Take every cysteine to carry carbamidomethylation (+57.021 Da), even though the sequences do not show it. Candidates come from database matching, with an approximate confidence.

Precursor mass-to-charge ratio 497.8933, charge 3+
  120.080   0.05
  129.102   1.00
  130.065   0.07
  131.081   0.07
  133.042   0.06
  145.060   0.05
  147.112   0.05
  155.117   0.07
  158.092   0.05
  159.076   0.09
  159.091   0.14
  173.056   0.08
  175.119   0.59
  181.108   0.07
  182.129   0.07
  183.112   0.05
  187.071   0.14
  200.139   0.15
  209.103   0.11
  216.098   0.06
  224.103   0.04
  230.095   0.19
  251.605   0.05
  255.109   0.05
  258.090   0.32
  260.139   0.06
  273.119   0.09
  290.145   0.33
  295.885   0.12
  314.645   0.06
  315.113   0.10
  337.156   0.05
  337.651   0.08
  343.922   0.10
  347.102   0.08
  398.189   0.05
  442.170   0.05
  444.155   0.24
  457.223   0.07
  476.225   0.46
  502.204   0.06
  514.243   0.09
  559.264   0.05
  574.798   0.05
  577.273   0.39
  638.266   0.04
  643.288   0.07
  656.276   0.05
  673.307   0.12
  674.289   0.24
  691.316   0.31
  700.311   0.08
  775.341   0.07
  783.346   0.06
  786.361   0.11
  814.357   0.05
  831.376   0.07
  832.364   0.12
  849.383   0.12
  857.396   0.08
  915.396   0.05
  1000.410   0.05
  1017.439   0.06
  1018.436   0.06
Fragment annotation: 175.119: y1, 476.225: y3, 577.273: y4, 290.145: y2, 258.090: PC internal, 691.316: y5, 444.155: PCGE internal, 674.289: y5-NH3, 230.095: PC-CO internal, 200.139: b2, 187.071: GE internal, 159.091: imm(W), 849.383: y7, 673.307: y5-H2O, 832.364: y7-NH3, 315.113: PCG internal, 159.076: GT internal, 514.243: b5, 273.119: y2-NH3, 347.102: CGE internal, 700.311: b7, 337.651: y5-NH3^2, 457.223: b4, 831.376: y7-H2O, 131.081: GT-CO internal, 182.129: b2-H2O, 643.288: b6, 775.341: y6-NH3, 1018.436: y9-H2O isotope, 1017.439: y9-H2O, 783.346: b8-H2O, 216.098: TN internal, 133.042: imm(C(cam)), 559.264: y4-H2O, 158.092: y1-NH3, 183.112: b2-NH3, 337.156: y5-H2O^2, 915.396: b9
Match: KAPCGEGTNTWDR
Estimated confidence: confident
Modifications: only the fixed ones; Order not shown by the fragments: K1-A2, P3-C4

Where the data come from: Species sampled: Arabidopsis thaliana. Protein digestion was performed with trypsin. The mass spectrometer used was Q Exactive, with HCD as the fragmentation method.